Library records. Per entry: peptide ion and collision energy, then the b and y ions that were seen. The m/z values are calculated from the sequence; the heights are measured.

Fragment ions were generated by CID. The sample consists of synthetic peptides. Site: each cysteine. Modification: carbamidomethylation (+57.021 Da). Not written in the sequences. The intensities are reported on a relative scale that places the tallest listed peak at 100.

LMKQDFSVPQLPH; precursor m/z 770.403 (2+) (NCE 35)
591.325 [100] "y5"
949.481 [67] "b8"
1287.677 [23] "b11"
648.341 [16] "y11^2+"
253.130 [14] "y2"
924.494 [14] "y8"
690.393 [11] "y6"
616.312 [8] "b5"
1039.521 [8] "y9"
501.285 [6] "b4"
850.413 [6] "b7"
1167.579 [6] "y10"
713.861 [5] "y12^2+"
1174.593 [5] "b10"
1384.729 [5] "b12"
366.214 [4] "y3"
692.868 [4] "b12^2+"
763.381 [3] "b6"
777.425 [3] "y7"
1046.534 [3] "b9"
494.272 [2] "y4"
587.800 [2] "b10^2+"
644.342 [2] "b11^2+"
1295.674 [2] "y11"
373.227 [1] "b3"
520.264 [1] "y9^2+"
584.293 [1] "y10^2+"

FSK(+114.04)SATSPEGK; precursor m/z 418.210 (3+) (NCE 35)
430.230 [100] "y4"
517.262 [66] "y5"
368.685 [40] "b6^2+"
618.309 [34] "y6"
204.134 [28] "y2"
215.618 [25] "y4^2+"
309.658 [22] "y6^2+"
509.762 [22] "y9^2+"
259.134 [20] "y5^2+"
318.161 [20] "b5^2+"
635.315 [13] "b5"
412.201 [11] "b7^2+"
235.108 [10] "b2"
553.759 [10] "b10^2+"
388.693 [8] "y8^2+"
525.249 [8] "b9^2+"
736.362 [7] "b6"
477.246 [5] "b3"
823.394 [5] "b7"
333.177 [4] "y3"
345.177 [3] "y7^2+"
564.278 [3] "b4"
239.126 [2] "b3^2+"
282.642 [2] "b4^2+"
689.346 [2] "y7"
460.727 [1] "b8^2+"

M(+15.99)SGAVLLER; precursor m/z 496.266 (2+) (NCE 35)
530.330 [100] "y4"
629.398 [75] "y5"
757.457 [67] "y7"
417.246 [51] "y3"
235.075 [33] "b2"
363.133 [31] "b4"
462.202 [31] "b5"
304.162 [29] "y2"
700.435 [24] "y6"
292.096 [12] "b3"
575.286 [12] "b6"
688.370 [12] "b7"
844.489 [12] "y8"
175.119 [6] "y1"
817.412 [6] "b8"

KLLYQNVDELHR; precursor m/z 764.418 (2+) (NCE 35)
700.370 [100] "y11^2+"
554.305 [92] "y4"
1173.565 [69] "y9"
882.443 [60] "y7"
669.331 [58] "y5"
974.531 [55] "b8"
1010.501 [50] "y8"
643.828 [42] "y10^2+"
1286.649 [36] "y10"
425.262 [27] "y3"
1353.716 [23] "b11"
518.334 [22] "b4"
587.286 [17] "y9^2+"
1103.573 [17] "b9"
859.504 [14] "b7"
1216.657 [14] "b10"
312.178 [10] "y2"
646.392 [10] "b5"
1399.733 [10] "y11"
355.270 [7] "b3"
487.769 [6] "b8^2+"
505.754 [6] "y8^2+"
677.362 [6] "b11^2+"
608.832 [3] "b10^2+"
768.400 [3] "y6"
242.186 [2] "b2"
552.290 [2] "b9^2+"
430.255 [1] "b7^2+"
441.725 [1] "y7^2+"

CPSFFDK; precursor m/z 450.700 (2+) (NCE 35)
643.309 [100] "y5"
409.208 [82] "y3"
754.286 [50] "b6"
740.361 [43] "y6"
262.140 [42] "y2"
556.277 [32] "y4"
370.684 [26] "y6^2+"
147.113 [24] "y1"
258.091 [23] "b2"
345.123 [13] "b3"
639.260 [13] "b5"
492.191 [6] "b4"
322.158 [2] "y5^2+"

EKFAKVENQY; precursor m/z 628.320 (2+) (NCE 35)
537.783 [100] "b9^2+"
998.494 [96] "y8"
851.426 [38] "y7"
832.456 [32] "b7"
780.389 [28] "y6"
405.213 [26] "b3"
563.798 [26] "y9^2+"
424.183 [22] "y3"
604.345 [21] "b5"
473.753 [20] "b8^2+"
476.250 [18] "b4"
703.414 [17] "b6"
652.294 [16] "y5"
553.225 [13] "y4"
946.499 [13] "b8"
310.140 [12] "y2"
258.145 [9] "b2"
182.081 [3] "y1"
1074.558 [3] "b9"
499.751 [2] "y8^2+"

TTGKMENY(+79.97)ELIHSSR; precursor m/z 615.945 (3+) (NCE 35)
822.366 [100] "y13^2+"
486.242 [92] "y4"
599.326 [71] "y5"
729.808 [64] "y11^2+"
349.183 [30] "y3"
243.625 [26] "y4^2+"
542.745 [23] "y8^2+"
712.410 [21] "y6"
567.712 [17] "b9^2+"
749.326 [16] "b12^2+"
1247.501 [13] "b10"
356.709 [12] "y6^2+"
300.167 [11] "y5^2+"
519.260 [11] "b5"
1134.417 [11] "b9"
1360.585 [10] "b11"
503.191 [9] "b8^2+"
793.855 [8] "y12^2+"
841.453 [8] "y7"
648.302 [7] "b6"
664.288 [7] "y10^2+"
762.345 [7] "b7"
792.842 [7] "b13^2+"
872.890 [6] "y14^2+"
1005.375 [6] "b8"
262.151 [5] "y2"
388.219 [5] "b4"
680.796 [5] "b11^2+"
1084.482 [5] "y8"
203.103 [4] "b2"
624.254 [4] "b10^2+"
175.119 [3] "y1"
421.230 [3] "y7^2+"
836.358 [3] "b14^2+"
260.124 [2] "b3"
381.676 [1] "b7^2+"
1198.525 [1] "y9"

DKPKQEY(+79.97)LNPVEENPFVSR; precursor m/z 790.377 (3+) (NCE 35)
587.299 [100] "y10^2+"
696.832 [78] "b11^2+"
977.469 [77] "y8"
605.341 [69] "y5"
882.896 [52] "b14^2+"
598.771 [51] "b9^2+"
1196.535 [47] "b9"
1173.590 [41] "y10"
848.426 [36] "y7"
719.383 [35] "y6"
647.297 [31] "b10^2+"
761.353 [25] "b12^2+"
1054.490 [23] "b17^2+"
825.874 [22] "b13^2+"
644.320 [16] "y11^2+"
1063.501 [16] "y17^2+"
726.378 [14] "b6"
1076.537 [12] "y9"
1082.492 [12] "b8"
541.750 [9] "b8^2+"
262.151 [7] "y2"
1004.956 [7] "b16^2+"
489.238 [5] "y8^2+"
508.288 [5] "y4"
244.129 [4] "b2"
485.208 [4] "b7^2+"
700.862 [4] "y12^2+"
361.219 [3] "y3"
597.336 [3] "b5"
931.422 [3] "b15^2+"
1287.633 [3] "y11"
469.277 [2] "b4"
538.772 [2] "y9^2+"
950.927 [2] "y15^2+"
969.408 [2] "b7"
1098.006 [2] "b18^2+"
1392.656 [2] "b11"
341.182 [1] "b3"
424.717 [1] "y7^2+"
822.377 [1] "y13^2+"
886.898 [1] "y14^2+"
1014.975 [1] "y16^2+"
1521.698 [1] "b12"

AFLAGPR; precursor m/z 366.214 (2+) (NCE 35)
513.314 [100] "y5"
400.230 [67] "y4"
219.113 [57] "b2"
329.193 [53] "y3"
332.197 [45] "b3"
403.234 [36] "b4"
257.161 [13] "y5^2+"
330.695 [10] "y6^2+"
272.172 [3] "y2"
460.255 [2] "b5"

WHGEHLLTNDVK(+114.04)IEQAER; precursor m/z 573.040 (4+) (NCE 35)
544.767 [100] "b9^2+"
651.815 [99] "b11^2+"
602.281 [89] "b10^2+"
632.300 [79] "y5"
745.384 [77] "y6"
656.004 [60] "y16^3+"
708.857 [60] "y11^2+"
494.265 [56] "y7^2+"
543.799 [47] "y8^2+"
503.257 [44] "y4"
701.691 [37] "y17^3+"
765.400 [34] "y12^2+"
515.592 [31] "b12^3+"
553.286 [31] "b13^3+"
324.146 [29] "b2"
381.167 [29] "b3"
437.222 [26] "b7^2+"
772.884 [23] "b12^2+"
375.199 [21] "y3"
647.268 [19] "b5"
510.210 [17] "b4"
593.983 [16] "y14^3+"
638.987 [13] "b15^3+"
760.353 [13] "b6"
987.522 [13] "y7"
487.746 [11] "b8^2+"
658.334 [10] "y10^2+"
373.196 [9] "y6^2+"
662.666 [8] "b16^3+"
175.119 [7] "y1"
304.162 [7] "y2"
548.297 [7] "y13^3+"
829.426 [7] "b13^2+"
873.437 [7] "b7"
325.500 [5] "b8^3+"
472.907 [5] "y11^3+"
596.301 [5] "b14^3+"
601.312 [5] "y9^2+"
316.654 [4] "y5^2+"
401.856 [4] "b10^3+"
329.845 [2] "y7^3+"
705.680 [2] "b17^3+"
821.942 [2] "y13^2+"
890.471 [2] "y14^2+"
216.428 [1] "b5^3+"
636.997 [1] "y15^3+"
893.947 [1] "b14^2+"
974.484 [1] "b8"
1201.617 [1] "y9"

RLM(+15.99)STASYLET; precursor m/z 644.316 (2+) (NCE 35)
584.787 [100] "b10^2+"
520.266 [29] "b9^2+"
1039.524 [28] "b9"
926.440 [19] "b8"
676.345 [6] "b6"
763.377 [6] "b7"
249.108 [4] "y2"
463.724 [4] "b8^2+"
612.288 [4] "y5"
362.192 [3] "y3"
417.228 [2] "b3"
525.255 [2] "y4"
605.308 [2] "b5"
1168.567 [2] "b10"